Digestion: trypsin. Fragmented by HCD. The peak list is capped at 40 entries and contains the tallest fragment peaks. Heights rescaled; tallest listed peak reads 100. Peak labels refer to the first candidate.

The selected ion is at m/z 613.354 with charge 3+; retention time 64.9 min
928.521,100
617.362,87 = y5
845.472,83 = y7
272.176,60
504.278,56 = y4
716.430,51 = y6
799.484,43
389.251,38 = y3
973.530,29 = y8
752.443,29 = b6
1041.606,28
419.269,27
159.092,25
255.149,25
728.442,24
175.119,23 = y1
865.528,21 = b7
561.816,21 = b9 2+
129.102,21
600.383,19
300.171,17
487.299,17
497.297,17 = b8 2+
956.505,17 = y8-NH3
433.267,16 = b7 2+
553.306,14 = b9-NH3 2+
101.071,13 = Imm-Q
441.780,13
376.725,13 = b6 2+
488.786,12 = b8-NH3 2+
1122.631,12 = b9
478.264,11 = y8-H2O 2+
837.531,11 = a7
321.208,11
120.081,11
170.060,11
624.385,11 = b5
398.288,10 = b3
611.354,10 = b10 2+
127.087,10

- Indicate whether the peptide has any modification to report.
  No, nothing to report.

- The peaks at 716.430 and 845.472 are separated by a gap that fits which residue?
  Gap: 129.042 | Match: glutamate (E) | Residue mass: 129.043

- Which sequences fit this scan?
  LKRPEQLQEVLDITR [very strong, 99%]
Further peaks fit a co-eluting peptide: WLEAQIIQAR, charge 2, m/z 614.35; its peaks: b2 300.171 | y4 487.299 | y5 600.383 | y6 728.442 | y7 799.484 | y8 928.521 | y9 1041.606